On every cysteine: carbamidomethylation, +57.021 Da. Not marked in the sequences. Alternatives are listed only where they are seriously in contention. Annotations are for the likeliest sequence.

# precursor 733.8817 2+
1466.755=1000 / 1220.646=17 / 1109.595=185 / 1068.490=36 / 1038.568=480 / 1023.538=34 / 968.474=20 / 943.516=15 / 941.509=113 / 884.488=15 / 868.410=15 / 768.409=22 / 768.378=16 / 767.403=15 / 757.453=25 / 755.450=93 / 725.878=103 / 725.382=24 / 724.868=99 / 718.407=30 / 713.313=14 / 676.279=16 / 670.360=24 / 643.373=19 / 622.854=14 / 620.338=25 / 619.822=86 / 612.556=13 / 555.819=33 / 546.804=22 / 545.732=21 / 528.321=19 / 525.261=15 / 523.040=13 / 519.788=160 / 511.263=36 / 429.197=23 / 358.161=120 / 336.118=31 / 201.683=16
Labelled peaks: prec at 1466.755 | y9 at 1038.568 | y10 at 1109.595 | y9++ at 519.788 | b3 at 358.161 | y8 at 941.509 | prec-H2O++ at 724.868 | y6 at 755.450 | y11++ at 619.822 | y9-NH3++ at 511.263 | prec-NH3++ at 725.382 | b4 at 429.197 | y10-NH3++ at 546.804 | y4 at 528.321 | y11-H2O at 1220.646 | y7 at 884.488
Match: EVEAPGELNQKPR
Certainty: 0.99
Not ruled out: -
Chemical formula: C62H103N19O22
Calculated mass: 1465.7525 Da
Error: -2.5 ppm
Intensity explained: 81%
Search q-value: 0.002
Neutral mass: 1465.749 Da
Order taken from the database: E1-V2, L8-N9, Q10-R13

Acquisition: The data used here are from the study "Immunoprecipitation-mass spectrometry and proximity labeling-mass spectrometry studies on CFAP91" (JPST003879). The sample material stems from Mus musculus. Cleaved with trypsin.